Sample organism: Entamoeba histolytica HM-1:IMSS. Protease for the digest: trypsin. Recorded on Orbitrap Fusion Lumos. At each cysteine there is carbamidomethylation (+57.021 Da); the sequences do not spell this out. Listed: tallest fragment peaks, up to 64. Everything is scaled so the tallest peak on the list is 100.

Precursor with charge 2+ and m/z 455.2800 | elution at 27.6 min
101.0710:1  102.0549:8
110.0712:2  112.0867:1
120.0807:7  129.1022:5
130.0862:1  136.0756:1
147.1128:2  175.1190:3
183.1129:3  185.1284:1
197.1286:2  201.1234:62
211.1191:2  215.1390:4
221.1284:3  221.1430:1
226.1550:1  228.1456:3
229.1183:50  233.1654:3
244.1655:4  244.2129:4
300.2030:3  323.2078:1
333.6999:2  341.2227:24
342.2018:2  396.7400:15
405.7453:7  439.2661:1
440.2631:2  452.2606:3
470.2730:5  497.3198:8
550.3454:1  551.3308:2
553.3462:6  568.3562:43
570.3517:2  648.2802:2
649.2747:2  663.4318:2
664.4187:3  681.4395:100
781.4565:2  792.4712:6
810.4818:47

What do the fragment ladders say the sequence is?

With m/z 455.2800 and charge 2+, the precursor has a neutral mass of 908.545 Da.

Reading the y ions from the C-terminus, with water plus a proton (19.018) as the start:
y1 147.1128: +128.0950 = K
y2 244.1655: +97.0527 = P
y4 497.3198: +253.1543 = a gap that may be P + R (this step gives no order)
y5 568.3562: +71.0364 = A
y6 681.4395: +113.0833 = L/I
y7 810.4818: +129.0423 = E
Step from the last y ion to MH+: 99.07 = V

Reading the b ions from the N-terminus, with a proton (1.007) as the start:
b2 229.1183: +228.1110 = a gap that may be D + L/I, or E + V, or M + P (this step gives no order)
b3 342.2018: +113.0835 = L/I

That gives VELA<253.1543>PK; these steps do not settle the rest. L stands for leucine or isoleucine, which have the same mass.

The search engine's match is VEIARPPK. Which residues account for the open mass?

RP weighs 253.154, for the gap of 253.1543.
Total: 908.544 Da calculated, 908.545 Da from the precursor.

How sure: 99%
Assignments: 102.0549 -> imm. E | 112.0867 -> imm. R-17 | 129.1022 -> y1-18 | 130.0862 -> y1-17 | 147.1128 -> y1 | 185.1284 -> int(IA) | 201.1234 -> a2 | 226.1550 -> y2-18 | 228.1456 -> int(AR) | 229.1183 -> b2 | 244.1655 -> y2 | 323.2078 -> y3-18 | 333.6999 -> b6^2 | 342.2018 -> b3 | 396.7400 -> y7-18^2 | 405.7453 -> y7^2 | 470.2730 -> int(EIAR) | 497.3198 -> y4 | 551.3308 -> b5-18 | 568.3562 -> y5 | 664.4187 -> y6-17 | 681.4395 -> y6 | 792.4712 -> y7-18 | 810.4818 -> y7